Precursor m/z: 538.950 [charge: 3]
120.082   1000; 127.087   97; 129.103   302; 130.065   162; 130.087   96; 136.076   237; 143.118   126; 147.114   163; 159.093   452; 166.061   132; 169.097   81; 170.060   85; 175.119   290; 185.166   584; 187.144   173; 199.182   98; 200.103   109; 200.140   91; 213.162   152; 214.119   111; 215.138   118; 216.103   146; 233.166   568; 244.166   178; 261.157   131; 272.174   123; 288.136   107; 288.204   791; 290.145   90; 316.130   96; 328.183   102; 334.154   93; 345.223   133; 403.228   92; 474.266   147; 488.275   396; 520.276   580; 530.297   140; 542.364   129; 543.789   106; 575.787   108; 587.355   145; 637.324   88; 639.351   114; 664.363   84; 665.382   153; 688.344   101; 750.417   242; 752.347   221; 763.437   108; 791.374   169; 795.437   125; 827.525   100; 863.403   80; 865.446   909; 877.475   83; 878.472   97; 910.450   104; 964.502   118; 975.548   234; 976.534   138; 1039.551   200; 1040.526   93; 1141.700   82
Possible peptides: {"LFWEPM[+15.9949]K[+27.9949]VHDIR": "moderate, 80%", "LFWEP[+15.9949]MK[+27.9949]VHDIR": "very weak, 10%"}
Positional isomers that this scan does not fully resolve.
Peak assignments for the first candidate: 120.082 (immonium F) | 159.093 (immonium W) | 175.119 (y1) | 233.166 (a2) | 261.157 (b2) | 288.204 (y2) | 403.228 (y3) | 488.275 (y8-64^2) | 520.276 (y8^2) | 575.787 (y9-18^2) | 639.351 (y5) | 795.437 (y6) | 1039.551 (y8)

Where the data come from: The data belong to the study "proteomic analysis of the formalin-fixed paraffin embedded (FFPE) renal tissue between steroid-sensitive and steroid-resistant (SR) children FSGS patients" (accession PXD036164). The sample was sourced from Homo sapiens. Pediatric focal segmental glomerulosclerosis patients were compared by steroid response to find proteins and pathways linked to steroid resistance. Formalin-fixed paraffin-embedded renal biopsies from steroid-sensitive and steroid-resistant patients were profiled by label-free LC-MS/MS proteomics. Sample details: material: kidney biopsy, formalin-fixed paraffin-embedded; clinical group: focal segmental glomerulosclerosis (children). Protease for the digest: trypsin. Measured on Q Exactive HF (HCD).